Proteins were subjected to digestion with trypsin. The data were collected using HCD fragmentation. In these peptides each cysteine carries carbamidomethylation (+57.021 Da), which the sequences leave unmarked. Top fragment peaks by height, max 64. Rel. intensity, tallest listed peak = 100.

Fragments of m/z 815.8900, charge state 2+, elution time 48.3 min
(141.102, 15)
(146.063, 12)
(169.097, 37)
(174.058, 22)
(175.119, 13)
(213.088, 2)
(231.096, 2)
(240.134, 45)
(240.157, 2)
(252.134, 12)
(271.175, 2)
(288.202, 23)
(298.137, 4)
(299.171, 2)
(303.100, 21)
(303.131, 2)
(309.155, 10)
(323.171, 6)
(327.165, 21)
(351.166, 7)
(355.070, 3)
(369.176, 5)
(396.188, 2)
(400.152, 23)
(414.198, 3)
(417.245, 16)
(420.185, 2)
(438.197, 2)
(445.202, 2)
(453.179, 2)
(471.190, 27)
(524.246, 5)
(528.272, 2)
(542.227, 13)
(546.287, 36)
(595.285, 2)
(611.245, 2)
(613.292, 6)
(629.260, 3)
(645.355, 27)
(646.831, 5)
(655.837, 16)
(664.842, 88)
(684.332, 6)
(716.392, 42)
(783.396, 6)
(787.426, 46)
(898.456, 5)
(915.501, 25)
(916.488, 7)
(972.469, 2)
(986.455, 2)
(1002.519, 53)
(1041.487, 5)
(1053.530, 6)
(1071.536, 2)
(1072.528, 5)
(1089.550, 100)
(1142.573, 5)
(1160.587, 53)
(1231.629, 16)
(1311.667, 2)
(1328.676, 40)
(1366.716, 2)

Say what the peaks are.
mz,ion
175.119,y1 +R
288.202,y2 +L
417.245,y3 +E
546.287,y4 +E
645.355,y5 +V
716.392,y6 +A
787.426,y7 +A
1002.519,y9 +SQ
1089.550,y10 +S
1160.587,y11 +A
1231.629,y12 +A
1328.676,y13 +P
664.842,y13++
174.058,b1 +[Acetyl]-M
303.100,b2 +E
400.152,b3 +P
471.190,b4 +A
542.227,b5 +A
629.260,b6 +S
271.175,y2-NH3
528.272,y4-H2O
898.456,y8-NH3
1071.536,y10-H2O
1072.528,y10-NH3
1142.573,y11-H2O
655.837,y13-H2O++
453.179,b4-H2O
611.245,b6-H2O
146.063,a1
141.102,PA-CO internal
169.097,PA internal
240.134,PAA internal
298.137,EPA internal
303.131,SSQ internal
327.165,PAAS internal
369.176,EPAA internal
414.198,PAASS internal

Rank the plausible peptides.
[Acetyl]-MEPAASSQAAVEELR
Probability correct: 99%

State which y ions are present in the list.
y1, y2, y3, y4, y5, y6, y7, y9, y10, y11, y12 and y13.

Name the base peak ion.
That peak, m/z 1089.550, is y10: the last 10 residues (SSQAAVEELR), charge 1+.

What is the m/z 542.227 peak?
The peak at m/z 542.227 is assigned to b5, which represents the first 5 residues (MEPAA), charge 1+.